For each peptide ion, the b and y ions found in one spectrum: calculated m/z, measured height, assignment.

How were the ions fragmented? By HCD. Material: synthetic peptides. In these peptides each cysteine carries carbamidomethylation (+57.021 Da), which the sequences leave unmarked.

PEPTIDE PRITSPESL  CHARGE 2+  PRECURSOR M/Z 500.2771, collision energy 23
132.102(20) "y1",219.134(84) "y2",254.161(3) "b2",326.692(6) "b6^2",367.245(2) "b3",391.214(31) "b7^2",434.730(73) "b8^2",445.229(23) "y4",468.293(11) "b4",532.261(7) "y5",
555.325(43) "b5",781.420(100) "b7",868.452(26) "b8"

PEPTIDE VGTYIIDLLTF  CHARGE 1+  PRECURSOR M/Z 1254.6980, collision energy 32
157.097(4) "b2",166.086(5) "y1",258.145(54) "b3",267.134(14) "y2",380.218(4) "y3",421.208(81) "b4",534.292(100) "b5",647.376(32) "b6",762.403(78) "b7",875.487(22) "b8"

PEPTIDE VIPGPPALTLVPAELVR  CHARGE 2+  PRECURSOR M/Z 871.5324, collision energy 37
175.119(11) "y1",213.160(4) "b2",274.187(2) "y2",310.213(2) "b3",387.271(8) "y3",516.314(1) "y4",587.351(2) "y5",632.377(2) "b7",639.893(4) "y12^2",684.404(70) "y6",
688.419(100) "y13^2",765.456(5) "y15^2",783.472(29) "y7",846.508(3) "b9",896.556(26) "y8",997.604(52) "y9",1110.688(24) "y10",1181.725(16) "y11",1278.778(48) "y12",1375.831(5) "y13",
1432.852(7) "y14",1529.905(7) "y15"

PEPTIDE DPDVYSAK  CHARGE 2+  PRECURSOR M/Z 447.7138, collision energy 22
147.113(8) "y1",213.087(26) "b2",218.150(7) "y2",305.182(21) "y3",328.114(34) "b3",341.674(2) "y6^2",390.200(100) "y7^2",427.182(18) "b4",468.245(54) "y4",567.314(19) "y5",
590.246(3) "b5",682.341(55) "y6",779.393(3) "y7"

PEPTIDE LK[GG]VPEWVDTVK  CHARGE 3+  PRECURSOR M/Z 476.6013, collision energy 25
147.113(7) "y1",228.152(1) "b3^2",246.181(4) "y2",276.679(7) "b4^2",281.166(10) "y5^2",341.200(6) "b5^2",347.229(12) "y3",356.229(13) "b2",374.205(17) "y6^2",434.240(9) "b6^2",
455.298(52) "b3",462.256(69) "y4",483.774(1) "b7^2",487.253(23) "y8^2",536.787(5) "y9^2",552.350(8) "b4",561.324(100) "y5",657.856(3) "y10^2",681.393(68) "b5",747.404(68) "y6",
867.472(28) "b6",876.446(7) "y7",973.499(8) "y8"

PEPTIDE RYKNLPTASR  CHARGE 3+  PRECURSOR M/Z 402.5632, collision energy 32
175.119(11) "y1",262.151(4) "y2",266.148(20) "y5^2",281.658(9) "b4^2",320.172(9) "b2",333.188(17) "y3",338.200(6) "b5^2",434.236(52) "y4",448.267(22) "b3",531.289(100) "y5",
562.310(33) "b4",644.373(5) "y6",675.394(6) "b5",758.416(2) "y7"

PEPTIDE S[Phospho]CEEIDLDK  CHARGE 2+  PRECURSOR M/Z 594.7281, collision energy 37
147.113(67) "y1",262.140(100) "y2",375.224(70) "y3",490.251(97) "y4",603.335(75) "y5",732.377(86) "y6",861.420(46) "y7",1021.451(8) "y8"